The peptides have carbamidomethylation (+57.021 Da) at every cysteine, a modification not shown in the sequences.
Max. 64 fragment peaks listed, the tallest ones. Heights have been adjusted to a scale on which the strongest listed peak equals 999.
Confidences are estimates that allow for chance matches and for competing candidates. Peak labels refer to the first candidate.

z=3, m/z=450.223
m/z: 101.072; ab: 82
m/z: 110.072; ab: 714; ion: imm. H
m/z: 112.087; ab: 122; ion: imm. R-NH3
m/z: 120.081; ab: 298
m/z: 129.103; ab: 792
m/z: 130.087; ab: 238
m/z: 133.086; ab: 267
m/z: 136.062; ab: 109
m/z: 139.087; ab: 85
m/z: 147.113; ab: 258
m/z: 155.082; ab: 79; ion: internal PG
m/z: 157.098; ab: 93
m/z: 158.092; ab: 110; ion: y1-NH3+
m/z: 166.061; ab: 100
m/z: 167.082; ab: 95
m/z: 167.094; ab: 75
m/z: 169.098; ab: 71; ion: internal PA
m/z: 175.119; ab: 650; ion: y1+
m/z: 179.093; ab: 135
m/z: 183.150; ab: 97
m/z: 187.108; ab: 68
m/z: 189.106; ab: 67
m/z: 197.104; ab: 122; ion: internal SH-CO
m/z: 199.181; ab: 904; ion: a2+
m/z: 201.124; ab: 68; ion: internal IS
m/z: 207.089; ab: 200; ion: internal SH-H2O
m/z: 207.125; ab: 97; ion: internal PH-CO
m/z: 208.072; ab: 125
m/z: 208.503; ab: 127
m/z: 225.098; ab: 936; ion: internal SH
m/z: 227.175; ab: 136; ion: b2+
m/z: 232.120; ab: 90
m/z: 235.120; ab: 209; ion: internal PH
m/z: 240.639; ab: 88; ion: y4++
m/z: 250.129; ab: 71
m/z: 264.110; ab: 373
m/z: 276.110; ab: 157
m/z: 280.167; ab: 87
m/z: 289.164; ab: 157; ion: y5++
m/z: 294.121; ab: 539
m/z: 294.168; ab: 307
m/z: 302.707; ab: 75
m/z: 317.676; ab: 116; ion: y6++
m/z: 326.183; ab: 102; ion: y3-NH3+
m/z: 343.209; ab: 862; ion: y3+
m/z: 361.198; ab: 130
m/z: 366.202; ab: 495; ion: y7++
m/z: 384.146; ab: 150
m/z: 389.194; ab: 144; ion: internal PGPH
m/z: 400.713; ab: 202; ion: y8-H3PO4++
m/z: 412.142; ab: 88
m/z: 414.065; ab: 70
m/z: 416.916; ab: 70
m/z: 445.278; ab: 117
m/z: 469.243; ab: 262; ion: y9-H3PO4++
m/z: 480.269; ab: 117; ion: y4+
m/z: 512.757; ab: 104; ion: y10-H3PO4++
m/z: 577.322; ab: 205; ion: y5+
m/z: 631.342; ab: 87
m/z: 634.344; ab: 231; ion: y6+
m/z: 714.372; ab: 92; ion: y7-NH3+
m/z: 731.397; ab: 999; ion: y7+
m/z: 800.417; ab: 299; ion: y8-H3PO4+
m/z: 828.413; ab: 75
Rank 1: LISHS(ph)PGPHPAR, 99%
Mods: phosphorylation on S5; Molecular formula: C56H90N19O18P; Matched intensity: 61%; Measured neutral mass: 1347.647 Da; Order not fixed by the main ion series: S3-S5, P10-A11

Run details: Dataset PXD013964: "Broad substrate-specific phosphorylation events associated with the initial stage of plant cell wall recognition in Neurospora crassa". The specimen is from Neurospora crassa. Experimental condition: strain: FGSC 2489; genotype: wild type; medium: Vogel's salts, pre-grown on 2% sucrose; treatment: D-glucose; dose: 2 mM; time: 2 minute; extract: IMAC phosphopeptide enrichment. MS instrument: Q Exactive.